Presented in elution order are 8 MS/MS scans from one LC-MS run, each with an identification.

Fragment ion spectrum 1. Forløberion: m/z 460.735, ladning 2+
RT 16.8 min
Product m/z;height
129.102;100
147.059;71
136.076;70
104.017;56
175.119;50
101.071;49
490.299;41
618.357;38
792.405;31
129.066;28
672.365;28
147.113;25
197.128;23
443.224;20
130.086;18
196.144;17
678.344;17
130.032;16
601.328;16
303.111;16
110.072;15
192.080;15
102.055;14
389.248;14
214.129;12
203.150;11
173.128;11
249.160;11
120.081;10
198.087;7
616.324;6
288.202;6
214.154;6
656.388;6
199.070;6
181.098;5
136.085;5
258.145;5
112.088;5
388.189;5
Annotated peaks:
y1 175.12
a2 101.07
y4 490.30
y5 618.36
y6 792.41
b2 129.07
y5-NH3 601.33
b3 303.11
y3 389.25
y2 288.20
immonium R-NH3 112.09
y6-NH3^2 388.19
Call: GAC[+71.0371]QTTLR [90%]

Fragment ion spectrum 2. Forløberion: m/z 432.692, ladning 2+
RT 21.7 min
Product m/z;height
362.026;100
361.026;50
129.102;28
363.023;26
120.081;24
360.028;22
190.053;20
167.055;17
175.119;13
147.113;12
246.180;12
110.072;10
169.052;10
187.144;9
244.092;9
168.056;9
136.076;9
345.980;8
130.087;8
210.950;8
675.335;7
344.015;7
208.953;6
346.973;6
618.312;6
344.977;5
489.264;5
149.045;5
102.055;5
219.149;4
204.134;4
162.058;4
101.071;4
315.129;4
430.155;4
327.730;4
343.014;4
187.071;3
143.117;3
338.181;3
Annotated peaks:
y1-H2O 129.10
b1 190.05
y1 147.11
y2 246.18
y1-NH3 130.09
y7 675.34
y5 489.26
a1 162.06
Call: [Acetyl]-M[Oxidation]DAGADVK [90%]
Share of listed intensity explained: 19%

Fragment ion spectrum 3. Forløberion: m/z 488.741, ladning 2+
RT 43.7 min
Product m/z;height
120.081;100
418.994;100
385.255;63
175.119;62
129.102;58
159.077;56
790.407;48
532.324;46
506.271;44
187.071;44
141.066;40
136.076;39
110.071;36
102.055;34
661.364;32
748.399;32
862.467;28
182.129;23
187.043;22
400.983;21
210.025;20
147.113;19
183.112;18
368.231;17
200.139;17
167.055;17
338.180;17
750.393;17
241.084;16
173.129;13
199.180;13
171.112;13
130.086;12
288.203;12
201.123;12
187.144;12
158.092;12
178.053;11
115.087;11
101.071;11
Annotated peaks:
immonium F 120.08
y3 385.26
y1 175.12
a2 159.08
y6 790.41
y4 532.32
b2 187.07
immonium E 102.06
y5 661.36
y3-NH3 368.23
y2 288.20
y1-NH3 158.09
Call: GEEEFPLR [99%]
Share of listed intensity explained: 43%; From protein: Platelet-activating factor acetylhydrolase (PLA2G7, A0A0B8RVL5); Position in protein: 212-219; Protein's organism: Sus scrofa

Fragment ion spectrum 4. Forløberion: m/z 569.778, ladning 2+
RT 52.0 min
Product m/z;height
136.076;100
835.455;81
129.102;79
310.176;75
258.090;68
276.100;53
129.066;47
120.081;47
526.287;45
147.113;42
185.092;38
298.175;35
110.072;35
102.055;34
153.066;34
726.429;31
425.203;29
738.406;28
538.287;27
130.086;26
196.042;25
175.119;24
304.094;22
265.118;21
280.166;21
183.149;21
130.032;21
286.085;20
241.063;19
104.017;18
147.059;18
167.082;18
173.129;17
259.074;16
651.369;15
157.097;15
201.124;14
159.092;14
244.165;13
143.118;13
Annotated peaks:
immonium Y 136.08
y7 835.46
y1-H2O 129.10
y2 310.18
a2 276.10
internal PSILD 526.29
y1 147.11
internal PS 185.09
internal PSI 298.18
a1 102.06
y3 425.20
y6 738.41
y4 538.29
y1-NH3 130.09
b2 304.09
internal PSI-H2O 280.17
b2-H2O 286.09
internal PS-H2O 167.08
internal SI-CO 173.13
y5 651.37
internal PS-CO 157.10
internal SI 201.12
Call: EC[+71.0371]PSILDYK [90%]

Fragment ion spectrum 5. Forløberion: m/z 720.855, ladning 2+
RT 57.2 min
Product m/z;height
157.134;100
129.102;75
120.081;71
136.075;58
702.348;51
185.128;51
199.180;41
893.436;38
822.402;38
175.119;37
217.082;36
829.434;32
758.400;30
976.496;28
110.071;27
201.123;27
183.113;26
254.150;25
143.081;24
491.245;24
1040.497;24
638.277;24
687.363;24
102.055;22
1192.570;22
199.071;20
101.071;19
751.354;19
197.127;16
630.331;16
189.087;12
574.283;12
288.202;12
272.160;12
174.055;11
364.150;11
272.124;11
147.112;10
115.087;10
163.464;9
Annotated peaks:
a2 157.13
y1-H2O 129.10
immonium F 120.08
b2 185.13
y8 893.44
y7 822.40
y8-CH4SO 829.43
y7-CH4SO 758.40
b3-H2O 254.15
y4 491.25
y9 1040.50
y5 638.28
y6-CH4SO 687.36
immonium E 102.06
y6 751.35
y5-CH4SO 574.28
b3 272.16
internal SEF 364.15
y1 147.11
Call: ALSEFAALM[Oxidation]NTEK [99%]
Share of listed intensity explained: 56%

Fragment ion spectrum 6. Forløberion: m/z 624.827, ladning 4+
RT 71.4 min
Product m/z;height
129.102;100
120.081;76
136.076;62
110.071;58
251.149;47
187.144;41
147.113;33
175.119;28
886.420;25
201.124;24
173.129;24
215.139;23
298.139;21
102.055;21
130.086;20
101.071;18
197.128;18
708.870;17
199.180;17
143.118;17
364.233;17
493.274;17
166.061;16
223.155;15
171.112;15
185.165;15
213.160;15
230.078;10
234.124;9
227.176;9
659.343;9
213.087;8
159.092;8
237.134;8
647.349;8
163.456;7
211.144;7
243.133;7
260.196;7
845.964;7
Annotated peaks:
y1-H2O 129.10
immonium Y 136.08
immonium H 110.07
b2 251.15
y1 147.11
y8 886.42
immonium E 102.06
y1-NH3 130.09
b3 364.23
b4 493.27
a2 223.16
b6 647.35
y2 260.20
Call: LHLEPGKEYLIM[Oxidation]GLDGTTHDLK [90%]
Share of listed intensity explained: 47%

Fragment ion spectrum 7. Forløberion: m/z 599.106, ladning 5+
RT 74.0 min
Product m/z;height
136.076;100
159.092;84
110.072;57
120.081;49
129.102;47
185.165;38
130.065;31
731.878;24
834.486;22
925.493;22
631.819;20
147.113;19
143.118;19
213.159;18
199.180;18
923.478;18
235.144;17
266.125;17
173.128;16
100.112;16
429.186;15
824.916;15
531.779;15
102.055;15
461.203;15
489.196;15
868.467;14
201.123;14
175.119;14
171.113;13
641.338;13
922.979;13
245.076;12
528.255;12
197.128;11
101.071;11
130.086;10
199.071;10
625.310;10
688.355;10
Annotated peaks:
immonium Y 136.08
immonium W 159.09
immonium H 110.07
y1-H2O 129.10
internal VL-CO 185.17
y13^2 731.88
y8 925.49
y11^2 631.82
y1 147.11
internal VA-CO 143.12
internal VL 213.16
y16^2 iso1 923.48
internal AGH 266.13
internal SI-CO 173.13
internal AGHY 429.19
y14^2 824.92
y9^2 531.78
a1 102.06
b4-H2O 489.20
y7 868.47
internal SI 201.12
internal VA 171.11
y16^2 922.98
b2 245.08
internal PV 197.13
y1-NH3 130.09
y12^2 688.36
Call: EDYVLVAGHYPVWSIAEHGPTHC[+71.0371]LVK [90%]
From protein: Tartrate-resistant acid phosphatase type 5 (ACP5, P09889); Position in protein: 205-230; Protein's organism: Sus scrofa

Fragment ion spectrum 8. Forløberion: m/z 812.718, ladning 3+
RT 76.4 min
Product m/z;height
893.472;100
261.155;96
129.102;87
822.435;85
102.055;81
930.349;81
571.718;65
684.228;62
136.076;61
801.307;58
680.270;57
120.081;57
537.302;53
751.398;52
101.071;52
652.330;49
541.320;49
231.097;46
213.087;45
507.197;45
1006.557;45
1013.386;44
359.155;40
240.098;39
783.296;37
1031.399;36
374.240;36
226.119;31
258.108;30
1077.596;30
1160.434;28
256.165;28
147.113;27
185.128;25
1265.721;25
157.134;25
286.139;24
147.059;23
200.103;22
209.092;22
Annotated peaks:
y8 893.47
y2 261.16
y1-H2O 129.10
y7 822.44
a1 102.06
b8 930.35
b6-H2O 684.23
immonium Y 136.08
b7 801.31
y4 537.30
y6 751.40
immonium Q 101.07
y5 652.33
internal ET 231.10
internal ET-H2O 213.09
y9 1006.56
b9-H2O 1013.39
internal TEQ 359.16
internal EQ-H2O 240.10
b7-H2O 783.30
b9 1031.40
y3 374.24
internal EQ 258.11
y10 1077.60
b10 1160.43
internal AAL 256.17
y1 147.11
internal AL 185.13
internal AL-CO 157.13
internal AVD 286.14
internal QA 200.10
b2-H2O 209.09
Call: EPAC[+71.0371]DDVETEQAALAAVDYINK [90%]

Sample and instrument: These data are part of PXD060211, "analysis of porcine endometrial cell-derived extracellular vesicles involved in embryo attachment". The sample was obtained from Sus scrofa domesticus. Sample conditions: strain: primary endometrial cells; material: extracellular vesicles from cell culture medium; medium: DMEM without fetal bovine serum. Peptides were produced with trypsin as the protease. Which instrument? Q Exactive.